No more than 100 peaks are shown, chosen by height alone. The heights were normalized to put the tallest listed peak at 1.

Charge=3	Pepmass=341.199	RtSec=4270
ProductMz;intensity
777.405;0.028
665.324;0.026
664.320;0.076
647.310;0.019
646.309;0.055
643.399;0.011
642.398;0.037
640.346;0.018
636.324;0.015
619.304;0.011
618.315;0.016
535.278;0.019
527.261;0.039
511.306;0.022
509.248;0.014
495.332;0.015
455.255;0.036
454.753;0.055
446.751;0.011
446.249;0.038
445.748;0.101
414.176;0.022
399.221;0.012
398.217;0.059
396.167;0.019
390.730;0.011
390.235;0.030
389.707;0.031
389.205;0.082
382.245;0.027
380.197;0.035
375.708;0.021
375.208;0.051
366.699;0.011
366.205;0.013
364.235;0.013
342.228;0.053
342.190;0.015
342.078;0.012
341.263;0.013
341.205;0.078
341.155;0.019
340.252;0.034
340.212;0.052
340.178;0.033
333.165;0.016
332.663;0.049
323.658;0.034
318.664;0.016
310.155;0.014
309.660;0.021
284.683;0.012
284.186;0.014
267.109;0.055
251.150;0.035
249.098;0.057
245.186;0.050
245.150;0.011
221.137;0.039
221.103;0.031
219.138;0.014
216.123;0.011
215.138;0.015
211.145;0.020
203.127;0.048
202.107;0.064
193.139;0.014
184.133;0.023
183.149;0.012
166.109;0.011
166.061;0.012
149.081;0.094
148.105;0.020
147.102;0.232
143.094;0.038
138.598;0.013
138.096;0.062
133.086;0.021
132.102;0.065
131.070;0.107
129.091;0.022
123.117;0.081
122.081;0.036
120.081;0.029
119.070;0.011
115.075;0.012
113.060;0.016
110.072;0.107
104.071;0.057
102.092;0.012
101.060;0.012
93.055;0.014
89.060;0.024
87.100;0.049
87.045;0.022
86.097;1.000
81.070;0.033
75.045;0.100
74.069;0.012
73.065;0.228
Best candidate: IEHFIHII, 65%; else IEHFIHLI, 35%
The I/L forms fit the peaks equally well.
Annotation (best match):
86.097 → L/I immonium
87.100 → L/I immonium M+1
110.072 → H immonium
120.081 → F immonium
132.102 → y1
215.138 → a2
245.186 → y2
249.098 → internal-EH-H2O
251.150 → internal-IH
267.109 → internal-EH
364.235 → y3-H2O
380.197 → b3
382.245 → y3
389.205 → b6(2+)
389.707 → b6(2+) M+1
390.235 → y6(2+)
396.167 → internal-EHF-H2O
398.217 → internal-HFI
399.221 → internal-HFI M+1
414.176 → internal-EHF
445.748 → b7(2+)
446.249 → b7(2+) M+1
446.751 → b7(2+) M+2
454.753 → y7(2+)
455.255 → y7(2+) M+1
495.332 → y4
509.248 → b4-H2O
511.306 → internal-FIHI
527.261 → b4
535.278 → internal-HFIH
640.346 → b5
642.398 → y5
643.399 → y5 M+1
777.405 → b6

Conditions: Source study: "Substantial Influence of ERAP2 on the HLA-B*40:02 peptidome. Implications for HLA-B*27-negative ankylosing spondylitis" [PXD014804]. The biological material was derived from Homo sapiens. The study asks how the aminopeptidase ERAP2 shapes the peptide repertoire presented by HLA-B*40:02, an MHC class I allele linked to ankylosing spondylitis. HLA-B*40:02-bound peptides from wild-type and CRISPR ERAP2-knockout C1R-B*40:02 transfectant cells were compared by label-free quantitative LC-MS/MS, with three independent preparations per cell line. The sample: strain: HMy2.C1R transfected with HLA-B*40:02; material: B lymphoblastoid cells; extract: HLA class I-bound peptides (W6/32 immunoaffinity, acid elution). Peptides analyzed as is, no protease digest. Spectra were recorded on Q Exactive using HCD fragmentation.